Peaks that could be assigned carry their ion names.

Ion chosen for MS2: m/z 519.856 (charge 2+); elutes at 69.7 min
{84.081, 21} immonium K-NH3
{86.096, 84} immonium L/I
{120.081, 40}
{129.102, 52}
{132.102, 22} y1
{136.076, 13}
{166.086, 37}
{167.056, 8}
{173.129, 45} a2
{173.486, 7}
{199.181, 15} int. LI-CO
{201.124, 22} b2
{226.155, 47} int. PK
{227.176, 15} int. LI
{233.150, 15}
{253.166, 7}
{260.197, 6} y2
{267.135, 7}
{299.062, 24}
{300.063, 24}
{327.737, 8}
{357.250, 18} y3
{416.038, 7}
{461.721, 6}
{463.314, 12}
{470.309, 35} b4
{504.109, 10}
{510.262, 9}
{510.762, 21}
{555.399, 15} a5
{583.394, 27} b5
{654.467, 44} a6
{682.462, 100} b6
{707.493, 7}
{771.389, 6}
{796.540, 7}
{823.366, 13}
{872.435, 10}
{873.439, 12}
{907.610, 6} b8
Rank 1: SLIRLVPKL
Estimated confidence: 99%
Formula: C49H91N13O11
Calculated mass: 1037.6961 Da
Matched intensity: 59%
Bond coverage: 6 of 8
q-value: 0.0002
Protein match: Huntingtin (HTT, P42858)
Protein positions: 930-938
Taxon: Homo sapiens
Neutral mass: 1037.697 Da

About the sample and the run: Taxon: Homo sapiens. Recorded for this sample: run type: fraction series; strain: SK-N-MC expressing HLA-A*02:01; material: cells; health: Ewing sarcoma; treatment: interferon gamma; dose: 100 IU/mL; time: 24 h; extract: HLA class I peptides (bb7.2 immunoprecipitation); fraction: 9. No enzymatic digestion preceded the measurement of these peptides. The measurements used Orbitrap Fusion as the mass spectrometer and HCD for fragmentation.